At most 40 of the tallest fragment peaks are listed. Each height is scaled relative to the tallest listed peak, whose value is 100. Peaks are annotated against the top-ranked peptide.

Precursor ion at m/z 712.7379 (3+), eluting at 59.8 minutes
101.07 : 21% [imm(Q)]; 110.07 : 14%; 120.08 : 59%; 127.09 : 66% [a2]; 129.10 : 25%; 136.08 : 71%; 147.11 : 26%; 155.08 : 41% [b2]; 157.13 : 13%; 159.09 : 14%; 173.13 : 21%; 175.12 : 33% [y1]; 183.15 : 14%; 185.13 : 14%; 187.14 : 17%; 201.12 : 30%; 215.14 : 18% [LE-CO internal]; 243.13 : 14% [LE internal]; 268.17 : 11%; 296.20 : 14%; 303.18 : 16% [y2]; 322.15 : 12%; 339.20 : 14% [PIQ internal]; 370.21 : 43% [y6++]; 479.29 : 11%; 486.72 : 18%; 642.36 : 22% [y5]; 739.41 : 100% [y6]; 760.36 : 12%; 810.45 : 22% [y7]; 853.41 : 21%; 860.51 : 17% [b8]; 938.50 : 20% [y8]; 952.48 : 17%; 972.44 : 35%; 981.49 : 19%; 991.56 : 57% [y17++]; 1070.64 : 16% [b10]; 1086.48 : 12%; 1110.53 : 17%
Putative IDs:
  GPPLERPLPIQQAPPLEQR [0.99]
Modified residues: none
Theoretical neutral mass: 2135.1851 Da
Precursor mass error: +3.2 ppm
Bonds covered: 9 of 18
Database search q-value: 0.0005
Species: Mus musculus
Neutral mass: 2135.192 Da

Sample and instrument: The study covers Homo sapiens and Mus musculus. Digestion enzyme: trypsin. Tandem mass spectra were obtained by HCD.